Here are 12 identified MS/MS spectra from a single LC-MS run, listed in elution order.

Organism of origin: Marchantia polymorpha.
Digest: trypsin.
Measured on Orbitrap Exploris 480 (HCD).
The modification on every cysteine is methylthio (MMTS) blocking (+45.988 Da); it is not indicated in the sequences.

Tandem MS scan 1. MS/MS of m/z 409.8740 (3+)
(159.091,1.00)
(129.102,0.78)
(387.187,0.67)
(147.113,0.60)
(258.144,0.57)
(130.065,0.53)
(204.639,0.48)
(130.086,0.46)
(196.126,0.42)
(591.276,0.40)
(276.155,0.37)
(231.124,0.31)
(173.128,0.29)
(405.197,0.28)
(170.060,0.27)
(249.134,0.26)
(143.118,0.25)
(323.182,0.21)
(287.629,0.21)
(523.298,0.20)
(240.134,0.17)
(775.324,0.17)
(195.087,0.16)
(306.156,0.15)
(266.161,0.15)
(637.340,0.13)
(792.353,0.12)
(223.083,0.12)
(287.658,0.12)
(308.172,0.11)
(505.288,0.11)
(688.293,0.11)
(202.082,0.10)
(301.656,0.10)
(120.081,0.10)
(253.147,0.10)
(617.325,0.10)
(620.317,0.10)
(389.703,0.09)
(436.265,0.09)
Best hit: KHGISNWEEK (very high, 99%)
Fragment assignments:
(159.091,1.00) "imm W"
(129.102,0.78) "y1-H2O"
(387.187,0.67) "y3-H2O"
(147.113,0.60) "y1"
(258.144,0.57) "y2-H2O"
(130.065,0.53) "n/a"
(204.639,0.48) "n/a"
(130.086,0.46) "y1-NH3"
(196.126,0.42) "n/a"
(591.276,0.40) "y4"
(276.155,0.37) "y2"
(231.124,0.31) "n/a"
(173.128,0.29) "n/a"
(405.197,0.28) "y3"
(170.060,0.27) "n/a"
(249.134,0.26) "b2-NH3"
(143.118,0.25) "n/a"
(323.182,0.21) "b3"
(287.629,0.21) "y4-NH3^2"
(523.298,0.20) "b5"
(240.134,0.17) "n/a"
(775.324,0.17) "y6-NH3"
(195.087,0.16) "internal HG"
(306.156,0.15) "b3-NH3"
(266.161,0.15) "b2"
(637.340,0.13) "b6"
(792.353,0.12) "y6"
(223.083,0.12) "n/a"
(287.658,0.12) "n/a"
(308.172,0.11) "internal HGI"
(505.288,0.11) "b5-H2O"
(688.293,0.11) "y5-NH3"
(202.082,0.10) "internal SN"
(301.656,0.10) "n/a"
(120.081,0.10) "n/a"
(253.147,0.10) "b5-H2O^2"
(617.325,0.10) "n/a"
(620.317,0.10) "b6-NH3"
(389.703,0.09) "n/a"
(436.265,0.09) "b4"

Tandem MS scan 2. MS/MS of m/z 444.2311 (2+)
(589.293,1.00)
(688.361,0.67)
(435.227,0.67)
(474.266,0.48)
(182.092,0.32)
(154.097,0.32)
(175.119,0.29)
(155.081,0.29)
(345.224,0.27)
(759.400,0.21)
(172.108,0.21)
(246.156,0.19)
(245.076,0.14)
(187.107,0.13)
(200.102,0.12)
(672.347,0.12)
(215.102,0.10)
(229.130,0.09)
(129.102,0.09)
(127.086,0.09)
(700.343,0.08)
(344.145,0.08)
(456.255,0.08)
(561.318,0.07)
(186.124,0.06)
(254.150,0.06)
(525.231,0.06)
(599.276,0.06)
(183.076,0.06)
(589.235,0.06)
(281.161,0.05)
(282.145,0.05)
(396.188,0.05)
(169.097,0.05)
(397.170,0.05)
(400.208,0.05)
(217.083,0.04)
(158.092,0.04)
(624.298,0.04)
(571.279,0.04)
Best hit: QAVDEVAR (very high, 99%)
Fragment assignments:
(589.293,1.00) "y5"
(688.361,0.67) "y6"
(435.227,0.67) "p-H2O^2"
(474.266,0.48) "y4"
(182.092,0.32) "b2-H2O"
(154.097,0.32) "n/a"
(175.119,0.29) "y1"
(155.081,0.29) "n/a"
(345.224,0.27) "y3"
(759.400,0.21) "y7"
(172.108,0.21) "a2"
(246.156,0.19) "y2"
(245.076,0.14) "internal DE"
(187.107,0.13) "internal VD-CO"
(200.102,0.12) "b2"
(672.347,0.12) "n/a"
(215.102,0.10) "internal VD"
(229.130,0.09) "y2-NH3"
(129.102,0.09) "n/a"
(127.086,0.09) "n/a"
(700.343,0.08) "n/a"
(344.145,0.08) "internal VDE"
(456.255,0.08) "y4-H2O"
(561.318,0.07) "n/a"
(186.124,0.06) "n/a"
(254.150,0.06) "n/a"
(525.231,0.06) "b5-H2O"
(599.276,0.06) "n/a"
(183.076,0.06) "b2-NH3"
(589.235,0.06) "n/a"
(281.161,0.05) "b3-H2O"
(282.145,0.05) "b3-NH3"
(396.188,0.05) "b4-H2O"
(169.097,0.05) "n/a"
(397.170,0.05) "b4-NH3"
(400.208,0.05) "n/a"
(217.083,0.04) "internal DE-CO"
(158.092,0.04) "y1-NH3"
(624.298,0.04) "b6-H2O"
(571.279,0.04) "y5-H2O"

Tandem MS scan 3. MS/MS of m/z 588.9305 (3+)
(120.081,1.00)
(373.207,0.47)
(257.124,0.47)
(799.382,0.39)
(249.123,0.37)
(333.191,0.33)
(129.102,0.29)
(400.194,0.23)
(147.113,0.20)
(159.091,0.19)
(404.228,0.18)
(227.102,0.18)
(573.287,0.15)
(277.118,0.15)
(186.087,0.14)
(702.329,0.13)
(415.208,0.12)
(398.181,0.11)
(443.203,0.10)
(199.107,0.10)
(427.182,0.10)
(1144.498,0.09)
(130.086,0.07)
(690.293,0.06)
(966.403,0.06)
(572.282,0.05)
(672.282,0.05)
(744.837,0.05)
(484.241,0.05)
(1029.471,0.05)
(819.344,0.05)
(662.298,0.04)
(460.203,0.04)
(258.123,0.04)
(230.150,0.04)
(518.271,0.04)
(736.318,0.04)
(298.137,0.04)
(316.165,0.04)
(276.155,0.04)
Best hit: FEDTKDTEPEAEPEK (very high, 99%)
Fragment assignments:
(120.081,1.00) "imm F"
(373.207,0.47) "y3"
(257.124,0.47) "n/a"
(799.382,0.39) "y7"
(249.123,0.37) "a2"
(333.191,0.33) "n/a"
(129.102,0.29) "y1-H2O"
(400.194,0.23) "y7^2"
(147.113,0.20) "y1"
(159.091,0.19) "n/a"
(404.228,0.18) "n/a"
(227.102,0.18) "internal EP"
(573.287,0.15) "y5"
(277.118,0.15) "b2"
(186.087,0.14) "n/a"
(702.329,0.13) "y6"
(415.208,0.12) "n/a"
(398.181,0.11) "n/a"
(443.203,0.10) "n/a"
(199.107,0.10) "internal EP-CO"
(427.182,0.10) "internal EPEA"
(1144.498,0.09) "y10"
(130.086,0.07) "y1-NH3"
(690.293,0.06) "n/a"
(966.403,0.06) "b8"
(572.282,0.05) "n/a"
(672.282,0.05) "n/a"
(744.837,0.05) "y13^2"
(484.241,0.05) "y4-H2O"
(1029.471,0.05) "y9"
(819.344,0.05) "b7-H2O"
(662.298,0.04) "n/a"
(460.203,0.04) "internal DTKD"
(258.123,0.04) "n/a"
(230.150,0.04) "internal TK"
(518.271,0.04) "n/a"
(736.318,0.04) "b6"
(298.137,0.04) "internal PEA"
(316.165,0.04) "n/a"
(276.155,0.04) "y2"

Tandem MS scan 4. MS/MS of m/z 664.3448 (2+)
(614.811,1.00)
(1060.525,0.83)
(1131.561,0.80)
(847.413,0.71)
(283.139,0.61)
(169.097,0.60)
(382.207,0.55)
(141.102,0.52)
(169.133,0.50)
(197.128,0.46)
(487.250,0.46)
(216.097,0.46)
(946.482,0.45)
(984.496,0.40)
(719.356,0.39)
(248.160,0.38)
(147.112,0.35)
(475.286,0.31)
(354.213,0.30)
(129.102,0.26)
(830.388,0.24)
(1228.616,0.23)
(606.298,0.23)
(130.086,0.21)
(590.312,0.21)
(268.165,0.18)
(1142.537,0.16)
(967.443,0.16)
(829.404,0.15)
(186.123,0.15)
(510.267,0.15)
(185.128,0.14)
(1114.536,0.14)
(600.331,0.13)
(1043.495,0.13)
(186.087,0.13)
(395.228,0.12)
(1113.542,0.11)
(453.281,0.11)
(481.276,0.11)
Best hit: VPANVQEDNLTK (very high, 99%)
Fragment assignments:
(614.811,1.00) "y11^2"
(1060.525,0.83) "y9"
(1131.561,0.80) "y10"
(847.413,0.71) "y7"
(283.139,0.61) "internal PAN"
(169.097,0.60) "internal PA"
(382.207,0.55) "b4"
(141.102,0.52) "internal PA-CO"
(169.133,0.50) "a2"
(197.128,0.46) "b2"
(487.250,0.46) "n/a"
(216.097,0.46) "n/a"
(946.482,0.45) "y8"
(984.496,0.40) "n/a"
(719.356,0.39) "y6"
(248.160,0.38) "y2"
(147.112,0.35) "y1"
(475.286,0.31) "y4"
(354.213,0.30) "a4"
(129.102,0.26) "y1-H2O"
(830.388,0.24) "y7-NH3"
(1228.616,0.23) "y11"
(606.298,0.23) "y11-NH3^2"
(130.086,0.21) "y1-NH3"
(590.312,0.21) "y5"
(268.165,0.18) "b3"
(1142.537,0.16) "n/a"
(967.443,0.16) "b9"
(829.404,0.15) "y7-H2O"
(186.123,0.15) "n/a"
(510.267,0.15) "internal PANVQ"
(185.128,0.14) "n/a"
(1114.536,0.14) "y10-NH3"
(600.331,0.13) "n/a"
(1043.495,0.13) "y9-NH3"
(186.087,0.13) "internal AN"
(395.228,0.12) "n/a"
(1113.542,0.11) "y10-H2O"
(453.281,0.11) "a5"
(481.276,0.11) "b5"

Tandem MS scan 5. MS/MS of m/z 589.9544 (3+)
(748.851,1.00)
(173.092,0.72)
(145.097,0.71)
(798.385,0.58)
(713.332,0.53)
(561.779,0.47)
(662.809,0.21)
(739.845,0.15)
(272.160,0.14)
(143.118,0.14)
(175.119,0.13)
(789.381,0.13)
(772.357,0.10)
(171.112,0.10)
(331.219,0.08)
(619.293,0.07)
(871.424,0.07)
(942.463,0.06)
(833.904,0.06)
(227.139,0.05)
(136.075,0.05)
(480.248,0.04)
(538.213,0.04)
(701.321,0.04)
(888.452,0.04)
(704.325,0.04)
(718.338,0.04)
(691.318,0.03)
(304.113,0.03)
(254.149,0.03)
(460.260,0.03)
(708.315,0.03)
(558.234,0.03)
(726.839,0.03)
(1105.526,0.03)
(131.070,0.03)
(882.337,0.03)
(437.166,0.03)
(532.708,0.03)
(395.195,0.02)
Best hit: TAVATSDYAVAEEERR (very high, 99%)
Fragment assignments:
(748.851,1.00) "y13^2"
(173.092,0.72) "b2"
(145.097,0.71) "a2"
(798.385,0.58) "y14^2"
(713.332,0.53) "y12^2"
(561.779,0.47) "y9^2"
(662.809,0.21) "y11^2"
(739.845,0.15) "y13-H2O^2"
(272.160,0.14) "b3"
(143.118,0.14) "internal AV-CO"
(175.119,0.13) "y1"
(789.381,0.13) "y6"
(772.357,0.10) "y6-NH3"
(171.112,0.10) "internal AV"
(331.219,0.08) "y2"
(619.293,0.07) "y10^2"
(871.424,0.07) "y7-NH3"
(942.463,0.06) "y8-NH3"
(833.904,0.06) "y15^2"
(227.139,0.05) "n/a"
(136.075,0.05) "imm Y"
(480.248,0.04) "y8^2"
(538.213,0.04) "n/a"
(701.321,0.04) "y5-NH3"
(888.452,0.04) "y7"
(704.325,0.04) "y12-H2O^2"
(718.338,0.04) "n/a"
(691.318,0.03) "n/a"
(304.113,0.03) "internal TSD"
(254.149,0.03) "b3-H2O"
(460.260,0.03) "y3"
(708.315,0.03) "n/a"
(558.234,0.03) "n/a"
(726.839,0.03) "n/a"
(1105.526,0.03) "y9-NH3"
(131.070,0.03) "n/a"
(882.337,0.03) "n/a"
(437.166,0.03) "internal SDYA"
(532.708,0.03) "n/a"
(395.195,0.02) "y6^2"

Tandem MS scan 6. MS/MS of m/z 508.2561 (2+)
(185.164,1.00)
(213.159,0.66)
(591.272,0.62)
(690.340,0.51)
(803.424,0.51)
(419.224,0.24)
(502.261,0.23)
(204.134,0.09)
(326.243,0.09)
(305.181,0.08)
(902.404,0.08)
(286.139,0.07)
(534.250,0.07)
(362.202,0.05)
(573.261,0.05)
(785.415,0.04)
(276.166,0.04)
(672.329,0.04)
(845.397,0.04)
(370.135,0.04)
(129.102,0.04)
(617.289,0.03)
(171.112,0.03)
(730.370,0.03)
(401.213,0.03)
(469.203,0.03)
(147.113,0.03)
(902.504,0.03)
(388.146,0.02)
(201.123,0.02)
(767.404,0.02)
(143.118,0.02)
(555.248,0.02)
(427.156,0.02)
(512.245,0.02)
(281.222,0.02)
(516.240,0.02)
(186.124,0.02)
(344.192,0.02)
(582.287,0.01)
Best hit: LGDLDPETR (high, 90%)
Fragment assignments:
(185.164,1.00) "n/a"
(213.159,0.66) "n/a"
(591.272,0.62) "n/a"
(690.340,0.51) "n/a"
(803.424,0.51) "n/a"
(419.224,0.24) "n/a"
(502.261,0.23) "y4"
(204.134,0.09) "n/a"
(326.243,0.09) "n/a"
(305.181,0.08) "n/a"
(902.404,0.08) "n/a"
(286.139,0.07) "b3"
(534.250,0.07) "n/a"
(362.202,0.05) "n/a"
(573.261,0.05) "n/a"
(785.415,0.04) "n/a"
(276.166,0.04) "y2"
(672.329,0.04) "n/a"
(845.397,0.04) "y7"
(370.135,0.04) "n/a"
(129.102,0.04) "n/a"
(617.289,0.03) "y5"
(171.112,0.03) "b2"
(730.370,0.03) "y6"
(401.213,0.03) "n/a"
(469.203,0.03) "n/a"
(147.113,0.03) "n/a"
(902.504,0.03) "n/a"
(388.146,0.02) "n/a"
(201.123,0.02) "n/a"
(767.404,0.02) "n/a"
(143.118,0.02) "a2"
(555.248,0.02) "n/a"
(427.156,0.02) "n/a"
(512.245,0.02) "n/a"
(281.222,0.02) "n/a"
(516.240,0.02) "n/a"
(186.124,0.02) "n/a"
(344.192,0.02) "n/a"
(582.287,0.01) "n/a"

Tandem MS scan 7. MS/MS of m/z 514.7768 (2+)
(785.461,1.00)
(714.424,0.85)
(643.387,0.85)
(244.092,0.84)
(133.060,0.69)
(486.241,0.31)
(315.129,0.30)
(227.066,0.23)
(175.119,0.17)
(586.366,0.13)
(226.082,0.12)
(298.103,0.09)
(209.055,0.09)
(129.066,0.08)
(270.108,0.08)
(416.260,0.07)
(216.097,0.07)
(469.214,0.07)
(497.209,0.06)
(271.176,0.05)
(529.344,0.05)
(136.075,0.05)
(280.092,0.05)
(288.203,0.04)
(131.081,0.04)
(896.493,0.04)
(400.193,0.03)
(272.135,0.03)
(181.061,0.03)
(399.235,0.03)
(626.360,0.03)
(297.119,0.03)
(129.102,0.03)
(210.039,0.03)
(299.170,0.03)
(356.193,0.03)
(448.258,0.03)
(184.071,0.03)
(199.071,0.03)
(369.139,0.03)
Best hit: DQAAGGLQIR (very high, 99%)
Fragment assignments:
(785.461,1.00) "y8"
(714.424,0.85) "y7"
(643.387,0.85) "y6"
(244.092,0.84) "b2"
(133.060,0.69) "n/a"
(486.241,0.31) "n/a"
(315.129,0.30) "b3"
(227.066,0.23) "b2-NH3"
(175.119,0.17) "y1"
(586.366,0.13) "y5"
(226.082,0.12) "b2-H2O"
(298.103,0.09) "b3-NH3"
(209.055,0.09) "n/a"
(129.066,0.08) "internal AG"
(270.108,0.08) "n/a"
(416.260,0.07) "y3"
(216.097,0.07) "a2"
(469.214,0.07) "n/a"
(497.209,0.06) "n/a"
(271.176,0.05) "y2-NH3"
(529.344,0.05) "y4"
(136.075,0.05) "n/a"
(280.092,0.05) "n/a"
(288.203,0.04) "y2"
(131.081,0.04) "n/a"
(896.493,0.04) "y9-NH3"
(400.193,0.03) "n/a"
(272.135,0.03) "n/a"
(181.061,0.03) "n/a"
(399.235,0.03) "y3-NH3"
(626.360,0.03) "y6-NH3"
(297.119,0.03) "b3-H2O"
(129.102,0.03) "n/a"
(210.039,0.03) "n/a"
(299.170,0.03) "internal GLQ"
(356.193,0.03) "internal GGLQ"
(448.258,0.03) "n/a"
(184.071,0.03) "n/a"
(199.071,0.03) "n/a"
(369.139,0.03) "b4-NH3"

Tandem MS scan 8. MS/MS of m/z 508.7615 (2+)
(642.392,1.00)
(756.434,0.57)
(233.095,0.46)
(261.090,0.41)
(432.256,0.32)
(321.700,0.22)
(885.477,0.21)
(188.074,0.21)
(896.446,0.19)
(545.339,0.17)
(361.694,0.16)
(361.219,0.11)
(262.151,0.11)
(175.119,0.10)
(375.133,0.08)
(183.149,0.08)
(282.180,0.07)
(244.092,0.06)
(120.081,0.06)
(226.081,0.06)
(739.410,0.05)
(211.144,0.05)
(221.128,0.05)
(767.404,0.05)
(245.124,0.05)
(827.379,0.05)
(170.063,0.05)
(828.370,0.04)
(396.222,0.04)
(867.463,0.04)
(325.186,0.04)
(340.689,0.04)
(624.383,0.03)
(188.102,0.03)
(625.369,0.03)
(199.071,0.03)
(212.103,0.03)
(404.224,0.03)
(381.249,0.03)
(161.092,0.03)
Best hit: MENPLAVSR (very high, 99%)
Fragment assignments:
(642.392,1.00) "y6"
(756.434,0.57) "y7"
(233.095,0.46) "a2"
(261.090,0.41) "b2"
(432.256,0.32) "y4"
(321.700,0.22) "y6^2"
(885.477,0.21) "y8"
(188.074,0.21) "n/a"
(896.446,0.19) "n/a"
(545.339,0.17) "y5"
(361.694,0.16) "n/a"
(361.219,0.11) "y3"
(262.151,0.11) "y2"
(175.119,0.10) "y1"
(375.133,0.08) "b3"
(183.149,0.08) "internal PL-CO"
(282.180,0.07) "internal PLA"
(244.092,0.06) "internal EN"
(120.081,0.06) "n/a"
(226.081,0.06) "internal EN-H2O"
(739.410,0.05) "y7-NH3"
(211.144,0.05) "internal PL"
(221.128,0.05) "n/a"
(767.404,0.05) "n/a"
(245.124,0.05) "y2-NH3"
(827.379,0.05) "n/a"
(170.063,0.05) "n/a"
(828.370,0.04) "n/a"
(396.222,0.04) "internal NPLA"
(867.463,0.04) "y8-H2O"
(325.186,0.04) "internal NPL"
(340.689,0.04) "n/a"
(624.383,0.03) "y6-H2O"
(188.102,0.03) "n/a"
(625.369,0.03) "y6-NH3"
(199.071,0.03) "n/a"
(212.103,0.03) "internal NP"
(404.224,0.03) "n/a"
(381.249,0.03) "internal PLAV"
(161.092,0.03) "n/a"

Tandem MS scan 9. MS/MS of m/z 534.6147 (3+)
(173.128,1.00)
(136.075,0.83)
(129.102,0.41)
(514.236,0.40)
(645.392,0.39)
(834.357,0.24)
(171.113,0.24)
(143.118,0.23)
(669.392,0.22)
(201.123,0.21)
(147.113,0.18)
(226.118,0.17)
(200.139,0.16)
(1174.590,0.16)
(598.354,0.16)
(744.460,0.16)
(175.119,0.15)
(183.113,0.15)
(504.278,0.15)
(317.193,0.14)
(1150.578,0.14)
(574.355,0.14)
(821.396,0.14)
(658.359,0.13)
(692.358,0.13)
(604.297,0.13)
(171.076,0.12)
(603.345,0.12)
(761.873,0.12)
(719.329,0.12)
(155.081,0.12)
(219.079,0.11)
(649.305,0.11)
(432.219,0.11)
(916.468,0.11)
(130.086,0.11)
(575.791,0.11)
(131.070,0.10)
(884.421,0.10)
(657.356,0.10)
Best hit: TVQVDEDAVAADLKK (high, 90%)
Fragment assignments:
(173.128,1.00) "a2"
(136.075,0.83) "n/a"
(129.102,0.41) "y1-H2O"
(514.236,0.40) "n/a"
(645.392,0.39) "y6"
(834.357,0.24) "n/a"
(171.113,0.24) "n/a"
(143.118,0.23) "n/a"
(669.392,0.22) "n/a"
(201.123,0.21) "b2"
(147.113,0.18) "y1"
(226.118,0.17) "n/a"
(200.139,0.16) "n/a"
(1174.590,0.16) "y11"
(598.354,0.16) "n/a"
(744.460,0.16) "y7"
(175.119,0.15) "n/a"
(183.113,0.15) "b2-H2O"
(504.278,0.15) "n/a"
(317.193,0.14) "n/a"
(1150.578,0.14) "n/a"
(574.355,0.14) "y5"
(821.396,0.14) "n/a"
(658.359,0.13) "n/a"
(692.358,0.13) "y13-H2O^2"
(604.297,0.13) "n/a"
(171.076,0.12) "n/a"
(603.345,0.12) "n/a"
(761.873,0.12) "n/a"
(719.329,0.12) "n/a"
(155.081,0.12) "n/a"
(219.079,0.11) "n/a"
(649.305,0.11) "n/a"
(432.219,0.11) "n/a"
(916.468,0.11) "n/a"
(130.086,0.11) "y1-NH3"
(575.791,0.11) "n/a"
(131.070,0.10) "n/a"
(884.421,0.10) "n/a"
(657.356,0.10) "n/a"

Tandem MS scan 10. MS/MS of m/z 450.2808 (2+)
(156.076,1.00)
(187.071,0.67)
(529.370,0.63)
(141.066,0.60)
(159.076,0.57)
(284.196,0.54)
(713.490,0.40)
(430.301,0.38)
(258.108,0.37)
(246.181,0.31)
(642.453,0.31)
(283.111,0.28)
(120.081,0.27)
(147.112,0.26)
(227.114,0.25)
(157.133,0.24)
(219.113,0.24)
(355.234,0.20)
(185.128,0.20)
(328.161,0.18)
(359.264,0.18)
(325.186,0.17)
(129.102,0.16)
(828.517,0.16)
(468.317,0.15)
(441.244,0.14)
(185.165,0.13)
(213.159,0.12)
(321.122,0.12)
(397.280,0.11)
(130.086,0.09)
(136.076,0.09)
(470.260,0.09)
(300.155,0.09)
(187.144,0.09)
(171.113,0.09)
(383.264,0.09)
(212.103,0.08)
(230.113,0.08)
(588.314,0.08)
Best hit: ADALVALVK (very high, 99%)
Fragment assignments:
(156.076,1.00) "n/a"
(187.071,0.67) "b2"
(529.370,0.63) "y5"
(141.066,0.60) "n/a"
(159.076,0.57) "a2"
(284.196,0.54) "internal ALV"
(713.490,0.40) "y7"
(430.301,0.38) "y4"
(258.108,0.37) "b3"
(246.181,0.31) "y2"
(642.453,0.31) "y6"
(283.111,0.28) "n/a"
(120.081,0.27) "n/a"
(147.112,0.26) "y1"
(227.114,0.25) "n/a"
(157.133,0.24) "internal AL-CO"
(219.113,0.24) "n/a"
(355.234,0.20) "internal ALVA"
(185.128,0.20) "internal AL"
(328.161,0.18) "n/a"
(359.264,0.18) "y3"
(325.186,0.17) "n/a"
(129.102,0.16) "y1-H2O"
(828.517,0.16) "y8"
(468.317,0.15) "n/a"
(441.244,0.14) "n/a"
(185.165,0.13) "internal LV-CO"
(213.159,0.12) "internal LV"
(321.122,0.12) "n/a"
(397.280,0.11) "internal LVAL"
(130.086,0.09) "y1-NH3"
(136.076,0.09) "n/a"
(470.260,0.09) "b5"
(300.155,0.09) "internal DAL"
(187.144,0.09) "n/a"
(171.113,0.09) "internal VA"
(383.264,0.09) "internal VALV"
(212.103,0.08) "n/a"
(230.113,0.08) "a3"
(588.314,0.08) "n/a"

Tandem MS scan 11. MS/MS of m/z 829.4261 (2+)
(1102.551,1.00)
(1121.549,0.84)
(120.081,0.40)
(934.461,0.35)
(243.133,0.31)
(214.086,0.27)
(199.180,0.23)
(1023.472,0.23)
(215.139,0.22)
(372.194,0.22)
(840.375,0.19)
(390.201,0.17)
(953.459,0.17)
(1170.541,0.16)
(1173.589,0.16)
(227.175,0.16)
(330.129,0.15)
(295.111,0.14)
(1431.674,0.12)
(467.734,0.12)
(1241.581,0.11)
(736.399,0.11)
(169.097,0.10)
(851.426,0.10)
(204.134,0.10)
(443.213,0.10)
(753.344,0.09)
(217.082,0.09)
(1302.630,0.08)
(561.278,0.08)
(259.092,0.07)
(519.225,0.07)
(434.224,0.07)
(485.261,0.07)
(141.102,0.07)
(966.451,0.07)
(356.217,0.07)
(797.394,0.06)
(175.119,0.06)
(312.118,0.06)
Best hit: IIEEAPAPGISEEFR (high, 90%)
Fragment assignments:
(1102.551,1.00) "y10"
(1121.549,0.84) "n/a"
(120.081,0.40) "imm F"
(934.461,0.35) "y8"
(243.133,0.31) "n/a"
(214.086,0.27) "n/a"
(199.180,0.23) "a2"
(1023.472,0.23) "n/a"
(215.139,0.22) "n/a"
(372.194,0.22) "n/a"
(840.375,0.19) "n/a"
(390.201,0.17) "n/a"
(953.459,0.17) "n/a"
(1170.541,0.16) "n/a"
(1173.589,0.16) "y11"
(227.175,0.16) "b2"
(330.129,0.15) "internal EEA"
(295.111,0.14) "n/a"
(1431.674,0.12) "y13"
(467.734,0.12) "y8^2"
(1241.581,0.11) "n/a"
(736.399,0.11) "n/a"
(169.097,0.10) "n/a"
(851.426,0.10) "n/a"
(204.134,0.10) "n/a"
(443.213,0.10) "internal IEEA"
(753.344,0.09) "n/a"
(217.082,0.09) "n/a"
(1302.630,0.08) "y12"
(561.278,0.08) "n/a"
(259.092,0.07) "n/a"
(519.225,0.07) "n/a"
(434.224,0.07) "n/a"
(485.261,0.07) "b4"
(141.102,0.07) "n/a"
(966.451,0.07) "n/a"
(356.217,0.07) "b3"
(797.394,0.06) "n/a"
(175.119,0.06) "y1"
(312.118,0.06) "internal EEA-H2O"

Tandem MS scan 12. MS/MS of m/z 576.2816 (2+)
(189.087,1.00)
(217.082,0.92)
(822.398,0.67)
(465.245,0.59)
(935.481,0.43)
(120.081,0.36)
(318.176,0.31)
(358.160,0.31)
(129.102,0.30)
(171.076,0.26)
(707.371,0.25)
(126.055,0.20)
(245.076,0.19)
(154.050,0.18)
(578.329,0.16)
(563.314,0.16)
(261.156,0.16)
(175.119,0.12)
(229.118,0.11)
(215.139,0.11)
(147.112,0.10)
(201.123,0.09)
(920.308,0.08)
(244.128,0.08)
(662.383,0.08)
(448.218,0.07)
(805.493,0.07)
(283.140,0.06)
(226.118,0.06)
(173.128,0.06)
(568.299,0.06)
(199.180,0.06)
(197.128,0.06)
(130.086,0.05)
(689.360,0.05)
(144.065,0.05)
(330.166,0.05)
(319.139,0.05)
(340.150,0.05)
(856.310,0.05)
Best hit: SEIDEIFGNK (very high, 99%)
Fragment assignments:
(189.087,1.00) "a2"
(217.082,0.92) "b2"
(822.398,0.67) "y7"
(465.245,0.59) "y4"
(935.481,0.43) "y8"
(120.081,0.36) "imm F"
(318.176,0.31) "y3"
(358.160,0.31) "internal EID"
(129.102,0.30) "y1-H2O"
(171.076,0.26) "n/a"
(707.371,0.25) "y6"
(126.055,0.20) "n/a"
(245.076,0.19) "internal DE"
(154.050,0.18) "n/a"
(578.329,0.16) "y5"
(563.314,0.16) "n/a"
(261.156,0.16) "y2"
(175.119,0.12) "n/a"
(229.118,0.11) "internal ID"
(215.139,0.11) "n/a"
(147.112,0.10) "y1"
(201.123,0.09) "internal ID-CO"
(920.308,0.08) "n/a"
(244.128,0.08) "y2-NH3"
(662.383,0.08) "n/a"
(448.218,0.07) "y4-NH3"
(805.493,0.07) "n/a"
(283.140,0.06) "n/a"
(226.118,0.06) "n/a"
(173.128,0.06) "n/a"
(568.299,0.06) "n/a"
(199.180,0.06) "n/a"
(197.128,0.06) "n/a"
(130.086,0.05) "y1-NH3"
(689.360,0.05) "y6-H2O"
(144.065,0.05) "n/a"
(330.166,0.05) "b3"
(319.139,0.05) "internal FGN"
(340.150,0.05) "internal EID-H2O"
(856.310,0.05) "n/a"